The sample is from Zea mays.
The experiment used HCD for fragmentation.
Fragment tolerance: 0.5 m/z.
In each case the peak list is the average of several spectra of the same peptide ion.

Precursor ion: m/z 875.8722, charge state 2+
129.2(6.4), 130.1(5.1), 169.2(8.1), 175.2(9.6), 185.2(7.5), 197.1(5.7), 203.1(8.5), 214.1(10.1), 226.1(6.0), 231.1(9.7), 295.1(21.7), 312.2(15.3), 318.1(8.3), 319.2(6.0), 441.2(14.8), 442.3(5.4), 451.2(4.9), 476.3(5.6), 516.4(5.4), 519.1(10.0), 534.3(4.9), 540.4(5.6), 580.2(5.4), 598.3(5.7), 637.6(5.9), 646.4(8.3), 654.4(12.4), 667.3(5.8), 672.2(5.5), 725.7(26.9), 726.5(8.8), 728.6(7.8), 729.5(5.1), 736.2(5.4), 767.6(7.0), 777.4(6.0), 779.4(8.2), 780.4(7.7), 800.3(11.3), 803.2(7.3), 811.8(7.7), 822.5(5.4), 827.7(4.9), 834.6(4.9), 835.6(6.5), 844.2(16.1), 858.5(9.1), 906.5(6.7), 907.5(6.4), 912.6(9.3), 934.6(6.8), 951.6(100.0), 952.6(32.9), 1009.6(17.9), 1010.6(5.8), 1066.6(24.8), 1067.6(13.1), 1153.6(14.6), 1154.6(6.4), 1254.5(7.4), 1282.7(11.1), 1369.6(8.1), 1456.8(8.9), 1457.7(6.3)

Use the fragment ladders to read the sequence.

In neutral form, the 2+ precursor at m/z 875.8722 has a mass of 1749.730 Da.

From a start of water plus a proton (19.018), the y ions read from the C-terminal end:
y1 175.2: +156.2 = R
y2 312.2: +137.0 = H
y3 441.2: +129.0 = E
y4 540.4: +99.2 = V
y5 654.4: +114.0 = N
y6 767.6: +113.2 = L/I
y8 951.6: +184.0 = possibly A + L/I, or P + S
y9 1066.6: +115.0 = D
y10 1153.6: +87.0 = S
y11 1282.7: +129.1 = E
y12 1369.6: +86.9 = S
y13 1456.8: +87.2 = S
Intact peptide (MH+) less the final y ion: 293.9 = possibly F + F, or F + M(+15.99), or M + Y, or M(+15.99) + M(+15.99)

b ladder (N-terminus first), start = proton (1.007):
b2 295.1: +294.1 = possibly F + F, or F + M(+15.99), or M + Y, or M(+15.99) + M(+15.99)
b 598.3: +303.2 = possibly F + R, or M(+15.99) + R
b 800.3: +202.0 = possibly A + M, or C + V, or D + S, or T + T

These singly charged ions give only part of the sequence: <gap 294.1>SSESD<gap 184.0>LNVEHR. L = Leu or Ile.

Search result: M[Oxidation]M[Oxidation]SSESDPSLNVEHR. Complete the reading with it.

294.1 = M[Oxidation]M[Oxidation] (calculated 294.071)
184.0 = PS (calculated 184.085)
The whole peptide comes to 1749.730 Da, against 1749.730 measured.

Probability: 0.99
Annotated peaks:
951.6 → y8
952.6 → y8 iso1
1066.6 → y9
295.1 → b2
312.2 → y2
441.2 → y3
1153.6 → y10
1067.6 → y9 iso1
654.4 → y5
800.3 → b7
1282.7 → y11
175.2 → y1
1456.8 → y13
1369.6 → y12
767.6 → y6
934.6 → y8-NH3
1154.6 → y10 iso1
1457.7 → y13 iso1
667.3 → b6-H2O
598.3 → b5
476.3 → y8 2+
540.4 → y4
442.3 → y3 iso1
580.2 → b5-H2O
451.2 → b4-H2O